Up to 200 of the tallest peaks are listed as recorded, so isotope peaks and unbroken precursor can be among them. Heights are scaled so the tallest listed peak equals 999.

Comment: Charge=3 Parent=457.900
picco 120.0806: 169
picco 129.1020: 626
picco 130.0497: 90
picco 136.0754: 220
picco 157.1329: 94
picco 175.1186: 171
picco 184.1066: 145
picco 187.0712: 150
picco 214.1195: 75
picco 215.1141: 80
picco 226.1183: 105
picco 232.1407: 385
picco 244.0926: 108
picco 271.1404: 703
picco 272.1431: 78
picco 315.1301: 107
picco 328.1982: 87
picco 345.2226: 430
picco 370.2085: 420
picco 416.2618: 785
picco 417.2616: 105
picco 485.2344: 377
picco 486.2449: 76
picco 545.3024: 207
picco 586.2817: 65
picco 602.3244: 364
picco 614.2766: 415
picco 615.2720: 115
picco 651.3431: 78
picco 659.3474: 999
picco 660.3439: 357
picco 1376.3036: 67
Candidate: [Carbamidomethyl]-VNVDEVGGEALGR
Confidence: 0.75
Measured neutral mass: 1370.678 Da
Peaks accounted for: 129.1020: a1, 175.1186: y1, 187.0712: int GE, 214.1195: int NV, 215.1141: y2-17, 232.1407: y2, 244.0926: int GGE, 271.1404: b2, 272.1431: b2 isotope, 315.1301: int GGEA, 328.1982: y3-17, 345.2226: y3, 370.2085: b3, 416.2618: y4, 417.2616: y4 isotope, 485.2344: b4, 545.3024: y5, 586.2817: a5, 602.3244: y6, 614.2766: b5, 659.3474: y7

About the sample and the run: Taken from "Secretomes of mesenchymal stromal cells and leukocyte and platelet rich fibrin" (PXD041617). Sample: Homo sapiens. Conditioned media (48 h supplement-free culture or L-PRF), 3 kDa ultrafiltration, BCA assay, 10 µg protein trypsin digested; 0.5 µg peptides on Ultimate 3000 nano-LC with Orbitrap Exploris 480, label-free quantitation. Conditions of this sample: material: L-PRF conditioned medium; extract: conditioned medium, 3 kDa ultrafiltration. Digested with trypsin. Fragmented by HCD.